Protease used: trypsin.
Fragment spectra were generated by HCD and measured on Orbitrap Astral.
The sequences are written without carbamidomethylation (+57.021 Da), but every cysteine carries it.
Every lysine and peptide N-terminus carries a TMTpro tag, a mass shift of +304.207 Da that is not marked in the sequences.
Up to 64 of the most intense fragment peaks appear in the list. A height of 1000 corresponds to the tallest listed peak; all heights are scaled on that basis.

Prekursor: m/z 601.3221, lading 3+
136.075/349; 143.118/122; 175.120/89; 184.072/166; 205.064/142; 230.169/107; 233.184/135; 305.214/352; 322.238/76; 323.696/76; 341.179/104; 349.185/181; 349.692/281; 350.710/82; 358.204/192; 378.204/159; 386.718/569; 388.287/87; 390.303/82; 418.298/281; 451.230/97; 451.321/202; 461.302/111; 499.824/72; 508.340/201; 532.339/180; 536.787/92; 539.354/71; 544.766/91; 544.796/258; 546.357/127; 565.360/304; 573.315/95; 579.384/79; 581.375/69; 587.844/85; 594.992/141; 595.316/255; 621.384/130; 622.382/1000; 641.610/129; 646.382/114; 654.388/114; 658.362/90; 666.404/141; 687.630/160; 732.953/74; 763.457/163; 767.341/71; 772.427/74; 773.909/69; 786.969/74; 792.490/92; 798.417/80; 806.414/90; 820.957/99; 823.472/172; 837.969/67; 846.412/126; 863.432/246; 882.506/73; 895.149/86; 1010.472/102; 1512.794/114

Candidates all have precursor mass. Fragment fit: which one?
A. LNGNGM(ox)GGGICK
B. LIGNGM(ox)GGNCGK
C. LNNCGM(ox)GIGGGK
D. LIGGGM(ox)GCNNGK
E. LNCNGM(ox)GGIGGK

C - LNNCGM(ox)GIGGGK.

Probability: 0.99
Peak identities: tag ion (305.214), a1 (390.303), b1 (418.298), y1 (451.321), y2 (508.340), b2 (532.339), y3 (565.360), precursor-H2O^3+ (595.316), y4 (622.382), b3 (646.382), y6 (792.490), b4 (806.414), b5-NH3 (846.412), b5 (863.432), b6 (1010.472)